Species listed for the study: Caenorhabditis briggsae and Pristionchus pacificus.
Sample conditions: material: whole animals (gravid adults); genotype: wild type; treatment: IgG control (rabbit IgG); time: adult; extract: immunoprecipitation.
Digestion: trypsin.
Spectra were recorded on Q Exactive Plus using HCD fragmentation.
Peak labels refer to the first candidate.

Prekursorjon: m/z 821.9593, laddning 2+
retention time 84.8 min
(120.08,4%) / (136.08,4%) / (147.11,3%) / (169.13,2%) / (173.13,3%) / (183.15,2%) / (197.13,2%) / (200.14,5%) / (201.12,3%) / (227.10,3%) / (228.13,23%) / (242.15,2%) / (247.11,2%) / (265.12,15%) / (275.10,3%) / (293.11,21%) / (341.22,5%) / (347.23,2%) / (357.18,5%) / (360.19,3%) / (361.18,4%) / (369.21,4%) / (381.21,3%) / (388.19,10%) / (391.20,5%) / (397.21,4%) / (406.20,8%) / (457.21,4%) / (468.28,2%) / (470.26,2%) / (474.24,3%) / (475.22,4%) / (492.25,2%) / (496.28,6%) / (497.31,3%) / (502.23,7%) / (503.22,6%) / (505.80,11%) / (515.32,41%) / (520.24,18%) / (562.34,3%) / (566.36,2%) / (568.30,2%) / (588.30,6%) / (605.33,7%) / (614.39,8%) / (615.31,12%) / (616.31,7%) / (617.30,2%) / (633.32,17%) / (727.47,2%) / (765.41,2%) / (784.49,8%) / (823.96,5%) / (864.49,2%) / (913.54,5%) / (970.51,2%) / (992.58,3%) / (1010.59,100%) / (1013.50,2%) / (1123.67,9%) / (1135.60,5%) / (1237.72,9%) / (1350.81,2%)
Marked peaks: 147.11 = y1 +K; 347.23 = y3 +TV; 515.32 = y5 +PA; 614.39 = y6 +V; 727.47 = y7 +I; 784.49 = y8 +G; 913.54 = y9 +E; 1010.59 = y10 +P; 505.80 = y10++; 1123.67 = y11 +L; 562.34 = y11++; 1237.72 = y12 +N; 293.11 = b2 +EY; 406.20 = b3 +L; 520.24 = b4 +N; 633.32 = b5 +L; 497.31 = y5-H2O; 992.58 = y10-H2O; 275.10 = b2-H2O; 388.19 = b3-H2O; 502.23 = b4-H2O; 503.22 = b4-NH3; 615.31 = b5-H2O; 265.12 = a2; 492.25 = a4; 605.33 = a5; 169.13 = internal VP-CO; 173.13 = internal TV-CO; 197.13 = internal VP; 200.14 = internal LN-CO; 201.12 = internal TV; 227.10 = internal PE; 228.13 = internal LN; 341.22 = internal LNL; 369.21 = internal VPAT; 391.20 = internal YLN; 397.21 = internal LPEG; 496.28 = internal PEGIV; 136.08 = Imm-Y
Top candidate: EYLNLPEGIVPATVK
Assignment confidence: confident, 99%
Modifications: none
Molecular formula: C76H123N17O23
Theoretical neutral mass: 1641.8978 Da
Mass error: +3.8 ppm
Explained intensity: 83%
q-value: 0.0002
Protein match: Plectin/eS10 N-terminal domain-containing protein (WBGene00304689, A0A8R1V2J4)
Position in protein: 87-101
Species: Pristionchus pacificus
Precursor neutral mass: 1641.904 Da